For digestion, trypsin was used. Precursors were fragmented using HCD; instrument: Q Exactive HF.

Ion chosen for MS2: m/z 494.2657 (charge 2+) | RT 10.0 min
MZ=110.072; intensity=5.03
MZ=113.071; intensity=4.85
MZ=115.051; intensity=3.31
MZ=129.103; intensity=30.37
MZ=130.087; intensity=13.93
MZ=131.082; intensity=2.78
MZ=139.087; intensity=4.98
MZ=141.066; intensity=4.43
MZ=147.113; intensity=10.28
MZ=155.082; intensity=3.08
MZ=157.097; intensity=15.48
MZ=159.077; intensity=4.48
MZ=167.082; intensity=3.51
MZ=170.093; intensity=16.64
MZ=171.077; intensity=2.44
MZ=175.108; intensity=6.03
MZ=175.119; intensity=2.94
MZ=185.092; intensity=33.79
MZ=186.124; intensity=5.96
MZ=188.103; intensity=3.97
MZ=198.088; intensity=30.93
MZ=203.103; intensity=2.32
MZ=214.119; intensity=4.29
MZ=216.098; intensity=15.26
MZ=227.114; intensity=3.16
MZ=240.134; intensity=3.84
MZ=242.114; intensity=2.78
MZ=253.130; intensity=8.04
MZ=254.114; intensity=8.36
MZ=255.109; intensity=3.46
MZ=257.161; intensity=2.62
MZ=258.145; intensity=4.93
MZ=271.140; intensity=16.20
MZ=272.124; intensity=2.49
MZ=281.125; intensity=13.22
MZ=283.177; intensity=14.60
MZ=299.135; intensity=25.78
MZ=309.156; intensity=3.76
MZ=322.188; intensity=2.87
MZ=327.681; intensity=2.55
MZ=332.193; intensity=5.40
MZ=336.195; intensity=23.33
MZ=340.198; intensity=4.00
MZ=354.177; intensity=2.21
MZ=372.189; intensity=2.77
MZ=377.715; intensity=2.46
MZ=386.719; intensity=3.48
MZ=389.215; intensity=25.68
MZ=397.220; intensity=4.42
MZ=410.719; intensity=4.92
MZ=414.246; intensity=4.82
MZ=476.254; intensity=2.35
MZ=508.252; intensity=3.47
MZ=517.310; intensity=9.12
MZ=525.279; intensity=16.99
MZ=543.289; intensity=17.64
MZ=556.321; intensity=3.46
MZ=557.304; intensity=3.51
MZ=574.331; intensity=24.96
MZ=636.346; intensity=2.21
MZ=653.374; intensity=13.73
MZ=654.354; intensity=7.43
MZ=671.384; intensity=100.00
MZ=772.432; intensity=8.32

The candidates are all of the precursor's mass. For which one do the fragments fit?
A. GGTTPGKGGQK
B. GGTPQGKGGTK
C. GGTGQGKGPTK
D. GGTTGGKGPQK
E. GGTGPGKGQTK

The answer is A.

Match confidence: very strong
Annotation:
  115.05 b2
  129.10 y1-H2O
  130.09 y1-NH3
  131.08 internal GT-CO
  141.07 internal GT-H2O
  147.11 y1
  155.08 internal PG
  159.08 internal GT
  175.11 internal TT-CO
  185.09 internal TT-H2O
  186.12 internal GK
  188.10 a3
  198.09 b3-H2O
  203.10 internal TT
  216.10 b3
  257.16 y2-H2O
  258.15 y2-NH3
  283.18 internal PGK
  299.14 b4-H2O
  327.68 y7-NH3 2+
  332.19 y3
  336.20 y7 2+
  340.20 internal PGKG
  372.19 y4-NH3
  377.72 y8-H2O 2+
  386.72 y8 2+
  389.22 y4
  397.22 internal PGKGG
  517.31 y5
  525.28 internal PGKGGQ
  557.30 y6-NH3
  574.33 y6
  654.35 y7-NH3
  671.38 y7
  772.43 y8